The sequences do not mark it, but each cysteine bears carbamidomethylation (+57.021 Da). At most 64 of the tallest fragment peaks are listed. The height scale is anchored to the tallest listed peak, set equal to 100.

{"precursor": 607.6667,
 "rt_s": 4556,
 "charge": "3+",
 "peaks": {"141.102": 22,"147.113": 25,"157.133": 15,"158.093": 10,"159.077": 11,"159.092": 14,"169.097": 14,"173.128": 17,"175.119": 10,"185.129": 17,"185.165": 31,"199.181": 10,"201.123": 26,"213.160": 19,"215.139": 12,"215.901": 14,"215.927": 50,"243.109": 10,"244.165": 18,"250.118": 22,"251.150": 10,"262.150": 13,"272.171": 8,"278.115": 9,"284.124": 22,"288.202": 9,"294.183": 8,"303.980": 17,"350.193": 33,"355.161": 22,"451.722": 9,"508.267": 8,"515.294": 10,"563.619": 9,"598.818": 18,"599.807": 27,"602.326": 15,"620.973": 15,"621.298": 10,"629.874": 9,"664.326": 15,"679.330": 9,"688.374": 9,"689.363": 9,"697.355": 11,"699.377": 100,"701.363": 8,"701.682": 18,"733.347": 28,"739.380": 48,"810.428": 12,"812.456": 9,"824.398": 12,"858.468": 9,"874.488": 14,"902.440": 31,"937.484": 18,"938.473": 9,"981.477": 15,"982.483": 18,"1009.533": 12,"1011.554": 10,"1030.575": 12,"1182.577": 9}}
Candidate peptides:
1) ALASPEQLAQLPSSGVPR [0.99]
Mods: none
Elemental formula: C79H133N23O26
Share of listed intensity explained: 28%
Bonds covered: 9 of 17
Protein match: TSC22 domain family member 4 (TSC22D4, E1BFH5)
Taxon: Bos taurus
Stretches of unproven order: A1-L2, A3-Q7, A9-Q10, S14-V16
Labelled peaks: y1 = 175.12, y2 = 272.17, y5 = 515.29, y6 = 602.33, y7 = 699.38, y7^2+ = 350.19, y8 = 812.46, y10 = 1011.55, b2 = 185.13, b7 = 697.36, b8 = 810.43, b10 = 1009.53, y1-17 = 158.09, b7-18 = 679.33, a2 = 157.13, internal PEQ = 355.16

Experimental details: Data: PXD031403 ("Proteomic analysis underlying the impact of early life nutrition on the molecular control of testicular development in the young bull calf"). Taxonomy: Bos taurus. Sample details: material: testes parenchyma. For digestion, trypsin was used. The mass spectrometer used was Q Exactive, with HCD as the fragmentation method.